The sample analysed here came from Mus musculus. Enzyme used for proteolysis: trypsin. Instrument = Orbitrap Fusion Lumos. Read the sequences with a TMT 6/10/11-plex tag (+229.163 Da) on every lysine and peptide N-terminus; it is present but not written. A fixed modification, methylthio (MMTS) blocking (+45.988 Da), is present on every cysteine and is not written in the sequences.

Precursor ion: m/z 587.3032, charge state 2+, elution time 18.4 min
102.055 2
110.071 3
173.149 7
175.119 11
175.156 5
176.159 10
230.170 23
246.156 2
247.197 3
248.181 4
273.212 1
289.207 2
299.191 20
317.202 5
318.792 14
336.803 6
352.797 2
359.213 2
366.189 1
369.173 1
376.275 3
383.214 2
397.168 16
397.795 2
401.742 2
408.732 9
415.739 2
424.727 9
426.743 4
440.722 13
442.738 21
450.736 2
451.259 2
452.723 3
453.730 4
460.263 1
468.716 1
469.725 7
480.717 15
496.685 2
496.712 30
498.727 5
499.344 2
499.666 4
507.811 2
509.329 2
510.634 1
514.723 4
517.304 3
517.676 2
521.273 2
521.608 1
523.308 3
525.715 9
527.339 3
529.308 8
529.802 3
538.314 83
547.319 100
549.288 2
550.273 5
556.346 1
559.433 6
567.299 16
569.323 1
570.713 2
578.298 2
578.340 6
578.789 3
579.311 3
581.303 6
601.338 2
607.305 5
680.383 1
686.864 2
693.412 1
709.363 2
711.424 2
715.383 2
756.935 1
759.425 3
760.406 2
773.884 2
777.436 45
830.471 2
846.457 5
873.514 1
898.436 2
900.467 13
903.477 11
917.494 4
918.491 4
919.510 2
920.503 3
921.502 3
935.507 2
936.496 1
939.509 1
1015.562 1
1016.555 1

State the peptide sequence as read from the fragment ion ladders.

Precursor neutral mass is 1172.592 Da (m/z 587.3032, charge state 2+).

The y series goes from the C-terminus, and its starting value is water plus a proton (19.018):
y1 175.119: +156.101 = R
y2 246.156: +71.037 = A
y3 383.214: +137.058 = H
y5 567.299: +184.085 = possibly P + S
y6 680.383: +113.084 = L/I
y7 777.436: +97.053 = P
Spacing between the final y ion and MH+: 396.16 = S(+79.97) with the terminal +229.16

From the N-terminus, the b series, with one proton (1.007) as its origin:
b1 397.168: +396.161 = S(+79.97) with the terminal +229.16
b3 607.305: +210.137 = possibly L/I + P

From these steps alone: S[Phospho]PL[gap 184.085]HAR. Mass does not tell L from I, so L stands for either.

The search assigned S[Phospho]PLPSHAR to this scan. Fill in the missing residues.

PS accounts for the 184.085 gap (calc. 184.085).
The peptide's calculated mass is 1172.591 Da.

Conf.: almost certain, 99%
Assignments: 110.071 is H immonium; 175.119 is y1; 230.170 is intact tag; 246.156 is y2; 366.189 is y3-NH3; 369.173 is a1; 383.214 is y3; 397.168 is b1; 415.739 is b6-H3PO4^2+; 451.259 is b7-H3PO4^2+; 509.329 is b3-H3PO4; 538.314 is prec-H3PO4^2+; 549.288 is y5-H2O; 550.273 is y5-NH3; 567.299 is y5; 578.298 is prec-H2O^2+; 578.789 is prec-NH3^2+; 579.311 is a3; 607.305 is b3; 680.383 is y6; 693.412 is b5-H3PO4; 759.425 is y7-H2O; 760.406 is y7-NH3; 777.436 is y7; 830.471 is b6-H3PO4